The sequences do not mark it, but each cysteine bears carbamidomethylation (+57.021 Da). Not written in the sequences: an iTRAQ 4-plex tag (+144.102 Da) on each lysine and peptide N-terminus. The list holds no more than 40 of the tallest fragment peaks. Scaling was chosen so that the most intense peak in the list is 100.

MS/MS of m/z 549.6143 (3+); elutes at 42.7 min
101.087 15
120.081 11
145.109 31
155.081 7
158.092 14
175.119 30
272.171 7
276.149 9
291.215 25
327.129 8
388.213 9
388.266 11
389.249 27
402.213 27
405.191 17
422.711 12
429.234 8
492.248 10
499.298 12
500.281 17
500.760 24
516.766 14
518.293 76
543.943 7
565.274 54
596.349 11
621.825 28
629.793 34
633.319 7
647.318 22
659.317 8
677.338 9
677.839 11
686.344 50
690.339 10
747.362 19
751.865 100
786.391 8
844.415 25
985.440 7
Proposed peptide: MELERPGGN(deam)EITR
Conf.: confident, 99%
Lower-ranked matches: none
Theoretical neutral mass: 1645.8216 Da | Mass error: -0.3 ppm | Protein: Fibrinogen alpha chain (FGA, P02671) | Taxon: Homo sapiens | Measured neutral mass: 1645.821 Da | Order not shown by the fragments: L3-E4, I11-T12
What each peak is: tag ion (145.109); PG internal (155.081); y1-17 (158.092); y1 (175.119); b1 (276.149); PGGN(deam) internal (327.129); y3 (389.249); b5^2 (402.213); b2 (405.191); y8^2 (422.711); y9-17^2 (492.248); y4-18 (500.281); y9^2 (500.760); y4 (518.293); parent-17^3 (543.943); b9^2 (565.274); y11^2 (621.825); b10^2 (629.793); y5 (633.319); b4 (647.318); b11-18^2 (677.338); b11-18^2 13C (677.839); y6 (690.339); y7 (747.362); b5-17 (786.391); y8 (844.415)

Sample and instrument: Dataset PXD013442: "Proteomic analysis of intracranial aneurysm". In terms of species, the sample is from Homo sapiens. Conditions of this sample: material: brain vessel tissue; groups in itraq mix: control and three intracranial aneurysm subgroups (pooled). The digestion used trypsin. Instrument = LTQ Orbitrap; fragmentation = HCD.